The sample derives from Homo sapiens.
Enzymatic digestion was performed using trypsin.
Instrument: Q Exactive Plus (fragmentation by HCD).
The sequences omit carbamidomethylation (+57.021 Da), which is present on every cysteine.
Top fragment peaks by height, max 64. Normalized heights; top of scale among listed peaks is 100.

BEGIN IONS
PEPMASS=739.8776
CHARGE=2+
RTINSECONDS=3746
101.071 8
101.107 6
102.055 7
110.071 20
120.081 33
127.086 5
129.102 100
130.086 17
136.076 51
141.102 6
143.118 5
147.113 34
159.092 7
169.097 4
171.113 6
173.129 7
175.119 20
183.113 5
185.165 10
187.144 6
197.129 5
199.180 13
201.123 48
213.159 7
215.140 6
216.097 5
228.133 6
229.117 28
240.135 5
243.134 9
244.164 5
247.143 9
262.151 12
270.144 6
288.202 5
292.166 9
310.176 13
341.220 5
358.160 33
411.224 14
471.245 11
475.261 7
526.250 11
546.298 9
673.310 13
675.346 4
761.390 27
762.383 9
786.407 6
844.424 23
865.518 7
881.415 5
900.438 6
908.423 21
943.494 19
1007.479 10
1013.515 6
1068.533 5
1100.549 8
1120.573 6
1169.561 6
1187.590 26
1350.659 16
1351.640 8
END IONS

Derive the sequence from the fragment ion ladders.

The precursor at m/z 739.8776 with charge 2+ has a neutral mass of 1477.741 Da.

The y series is read from the C-terminus and starts from water plus a proton (19.018):
y1 147.113: +128.095 = K
y2 310.176: +163.063 = Y
y3 411.224: +101.048 = T
y4 526.250: +115.026 = D
y5 673.310: +147.060 = F
y6 786.407: +113.097 = L/I
y7 900.438: +114.031 = N
y8 1013.515: +113.077 = L/I
y9 1100.549: +87.034 = S
y10 1187.590: +87.041 = S
y11 1350.659: +163.069 = Y
Last y ion to MH+: 128.09 = K

Series: b; read from: N-terminus; start: a proton (1.007):
b2 292.166: +291.159 = a gap consistent with K + Y
b(n) 1068.533: +776.367 = a stretch that the mass alone does not identify
b(n) 1169.561: +101.028 = T
The last b ion falls 291.18 short of MH+ minus water, which corresponds to a gap consistent with K + Y

Record: peptide KYSSLNLFDTYK, matched; mass 1477.745 Da, calculated. Note that the steps do not separate L from I.

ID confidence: 0.99
Identified fragments: 147.113 -> y(1), 310.176 -> y(2), 411.224 -> y(3), 526.250 -> y(4), 673.310 -> y(5), 786.407 -> y(6), 900.438 -> y(7), 1013.515 -> y(8), 1100.549 -> y(9), 1187.590 -> y(10), 1350.659 -> y(11), 292.166 -> b(2), 1068.533 -> b(9), 1169.561 -> b(10), 129.102 -> y(1)-18, 130.086 -> y(1)-17, 675.346 -> b(6)-18, 101.107 -> a(1), 341.220 -> int LNL, 120.081 -> Imm-F, 136.076 -> Imm-Y